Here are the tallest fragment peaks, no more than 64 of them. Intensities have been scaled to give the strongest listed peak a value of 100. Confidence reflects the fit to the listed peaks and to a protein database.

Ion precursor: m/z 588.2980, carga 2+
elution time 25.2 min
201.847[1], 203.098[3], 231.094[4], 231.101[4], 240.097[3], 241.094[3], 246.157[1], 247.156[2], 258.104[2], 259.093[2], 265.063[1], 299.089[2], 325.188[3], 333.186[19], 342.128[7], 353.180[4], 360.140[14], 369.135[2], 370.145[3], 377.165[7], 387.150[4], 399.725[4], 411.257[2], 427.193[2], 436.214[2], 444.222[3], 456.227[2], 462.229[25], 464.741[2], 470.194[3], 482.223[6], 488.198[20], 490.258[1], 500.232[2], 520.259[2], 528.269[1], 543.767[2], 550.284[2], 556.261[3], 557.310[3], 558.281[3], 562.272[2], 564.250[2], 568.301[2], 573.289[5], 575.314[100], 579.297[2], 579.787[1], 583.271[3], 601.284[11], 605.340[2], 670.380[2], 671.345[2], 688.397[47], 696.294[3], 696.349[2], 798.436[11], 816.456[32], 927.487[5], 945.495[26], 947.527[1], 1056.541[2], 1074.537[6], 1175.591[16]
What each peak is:
* 246.16 = y2
* 333.19 = y3
* 462.23 = y4
* 575.31 = y5
* 688.40 = y6
* 816.46 = y7
* 945.50 = y8
* 1074.54 = y9
* 231.09 = b2
* 360.14 = b3
* 488.20 = b4
* 601.28 = b5
* 444.22 = y4-H2O
* 557.31 = y5-H2O
* 558.28 = y5-NH3
* 670.38 = y6-H2O
* 798.44 = y7-H2O
* 399.73 = y7-H2O²⁺
* 927.49 = y8-H2O
* 464.74 = y8-NH3²⁺
* 1056.54 = y9-H2O
* 342.13 = b3-H2O
* 470.19 = b4-H2O
* 583.27 = b5-H2O
* 696.35 = b6-H2O
* 573.29 = a5
* 579.30 = prec-H2O²⁺
* 579.79 = prec-NH3²⁺
* 1175.59 = prec
* 259.09 = internal EE
* 387.15 = internal EEQ
* 500.23 = internal EEQI
Match: TEEQILESAR
Posterior probability: 99%
Modified residues: none
Backbone bonds with an ion: 8 of 9
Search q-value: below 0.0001
Species: Caulobacter vibrioides
Precursor neutral mass: 1174.581 Da
Order not shown by the fragments: A9-R10

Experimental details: The sample originates from Caulobacter vibrioides NA1000. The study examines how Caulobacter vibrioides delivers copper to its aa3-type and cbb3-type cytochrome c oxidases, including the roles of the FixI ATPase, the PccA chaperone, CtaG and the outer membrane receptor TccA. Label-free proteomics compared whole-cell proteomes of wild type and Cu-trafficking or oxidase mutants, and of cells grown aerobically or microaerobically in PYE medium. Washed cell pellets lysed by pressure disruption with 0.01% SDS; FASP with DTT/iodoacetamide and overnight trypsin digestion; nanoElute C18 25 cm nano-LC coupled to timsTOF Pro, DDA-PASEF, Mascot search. Recorded for this sample: strain: NA1000; material: whole cells. Digestion protease: trypsin. The instrument used was timsTOF Pro.